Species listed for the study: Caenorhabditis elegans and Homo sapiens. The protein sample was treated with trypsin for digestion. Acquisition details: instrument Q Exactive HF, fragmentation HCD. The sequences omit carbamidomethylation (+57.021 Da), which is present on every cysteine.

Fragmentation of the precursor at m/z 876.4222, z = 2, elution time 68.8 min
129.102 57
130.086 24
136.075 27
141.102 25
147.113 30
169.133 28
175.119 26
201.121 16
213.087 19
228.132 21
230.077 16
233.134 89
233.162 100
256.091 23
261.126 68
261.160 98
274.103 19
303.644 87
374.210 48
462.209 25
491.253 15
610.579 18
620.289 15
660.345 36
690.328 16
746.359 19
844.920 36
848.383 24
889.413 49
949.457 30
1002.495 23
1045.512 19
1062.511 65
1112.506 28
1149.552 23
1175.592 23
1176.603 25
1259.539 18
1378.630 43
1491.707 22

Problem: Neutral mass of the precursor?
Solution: By the relation M = (m/z − 1.00728) × 2, M is 1750.830 Da.

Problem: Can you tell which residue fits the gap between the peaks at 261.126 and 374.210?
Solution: It works out to 113.084, which fits leucine or isoleucine (L/I) (residue mass 113.084).

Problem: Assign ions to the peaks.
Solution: 147.113 y1, 660.345 y5, 889.413 y7, 1002.495 y8, 1149.552 y9, 1378.630 y11, 1491.707 y12, 746.359 y12++, 261.126 b2, 374.210 b3, 129.102 y1-H2O, 130.086 y1-NH3, 233.134 a2

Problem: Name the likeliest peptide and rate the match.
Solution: M[+15.9949]LLNDFLNDQNRDK
Reliability: 99%